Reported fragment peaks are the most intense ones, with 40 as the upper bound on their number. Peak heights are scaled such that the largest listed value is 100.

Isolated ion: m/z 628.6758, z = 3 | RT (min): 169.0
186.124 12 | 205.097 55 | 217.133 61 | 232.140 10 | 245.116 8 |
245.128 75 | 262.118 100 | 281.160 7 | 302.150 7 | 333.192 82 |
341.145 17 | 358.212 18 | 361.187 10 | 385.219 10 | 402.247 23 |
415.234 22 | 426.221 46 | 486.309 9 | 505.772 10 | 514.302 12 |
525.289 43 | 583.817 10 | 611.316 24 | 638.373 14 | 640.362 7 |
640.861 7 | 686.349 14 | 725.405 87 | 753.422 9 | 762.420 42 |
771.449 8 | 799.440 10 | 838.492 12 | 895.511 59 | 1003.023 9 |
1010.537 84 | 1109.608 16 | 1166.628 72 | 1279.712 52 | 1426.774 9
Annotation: 232.14 is y2 +GR; 426.22 is y4 +GH; 525.29 is y5 +V; 638.37 is y6 +I; 725.41 is y7 +S; 838.49 is y8 +I; 895.51 is y9 +G; 1010.54 is y10 +D; 505.77 is y10++; 1109.61 is y11 +V; 1166.63 is y12 +G; 583.82 is y12++; 1279.71 is y13 +L; 640.36 is y13++; 1426.77 is y14 +F; 762.42 is y15++ +P; 205.10 is b2 +FG; 262.12 is b3 +G; 361.19 is b4 +V; 753.42 is y15-H2O++; 333.19 is a4; 217.13 is int. PF-CO; 245.13 is int. PF; 358.21 is int. PFL; 415.23 is int. PFLG; 514.30 is int. PFLGV; 640.86 is y13++ M+1
Interpretation: FGGVPFLGVDGISIVGHGR
Confidence in the match: near certain
Close rivals: none in contention
Chemical formula: C87H134N24O23 | From protein: Phosphate acyltransferase (plsX, Q8KAP3) | Neutral mass: 1883.006 Da

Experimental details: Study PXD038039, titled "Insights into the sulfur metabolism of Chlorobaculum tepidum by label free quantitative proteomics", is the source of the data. The sample was prepared from Chlorobaculum tepidum TLS. The digestion used trypsin. The method of fragmentation was HCD.